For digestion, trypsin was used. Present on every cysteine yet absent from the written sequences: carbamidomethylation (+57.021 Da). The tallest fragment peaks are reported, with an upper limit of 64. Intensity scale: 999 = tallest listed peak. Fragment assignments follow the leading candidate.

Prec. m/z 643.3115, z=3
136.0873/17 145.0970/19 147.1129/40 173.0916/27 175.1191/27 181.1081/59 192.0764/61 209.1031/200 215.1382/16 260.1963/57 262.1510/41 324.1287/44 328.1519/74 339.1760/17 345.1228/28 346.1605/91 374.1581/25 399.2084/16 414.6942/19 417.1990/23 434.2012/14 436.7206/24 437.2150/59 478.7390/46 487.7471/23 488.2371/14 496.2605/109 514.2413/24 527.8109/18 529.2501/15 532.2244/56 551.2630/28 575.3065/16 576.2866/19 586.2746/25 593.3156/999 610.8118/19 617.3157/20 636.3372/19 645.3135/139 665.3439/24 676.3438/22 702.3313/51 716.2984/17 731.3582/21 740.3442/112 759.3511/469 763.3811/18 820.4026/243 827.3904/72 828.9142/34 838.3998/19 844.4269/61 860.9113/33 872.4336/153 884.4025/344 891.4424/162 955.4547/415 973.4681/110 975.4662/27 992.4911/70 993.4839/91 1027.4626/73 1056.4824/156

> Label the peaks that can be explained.
y1: 175.12
y2: 262.15
y3: 399.21
y4: 496.26
y5: 593.32
y6: 740.34
y7: 827.39
y8: 884.40
y10: 1056.48
b2: 209.10
b3: 346.16
b4: 417.20
b5: 532.22
b6: 645.31
b7: 702.33
b8: 759.35
b9: 872.43
b9 2+: 436.72
b10: 973.47
y5-H2O: 575.31
y5-NH3: 576.29
y7-CH4SO: 763.38
y8-CH4SO: 820.40
y9-CH4SO: 891.44
y10-CH4SO: 992.49
b3-H2O: 328.15
a2: 181.11
a6: 617.32
a8: 731.36
int TA-CO: 145.10
int TA: 173.09
int IT: 215.14
int HAD: 324.13
int HADI: 437.22

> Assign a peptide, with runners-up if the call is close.
AHHADIGGITAGSM[Oxidation]PPHSR
Reliability: 0.99

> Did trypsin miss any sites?
None.

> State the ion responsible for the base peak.
m/z 593.3156 is identified as y5, representing the last 5 residues (PPHSR), charge 1+.

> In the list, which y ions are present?
y1, y2, y3, y4, y5, y6, y7, y8 and y10.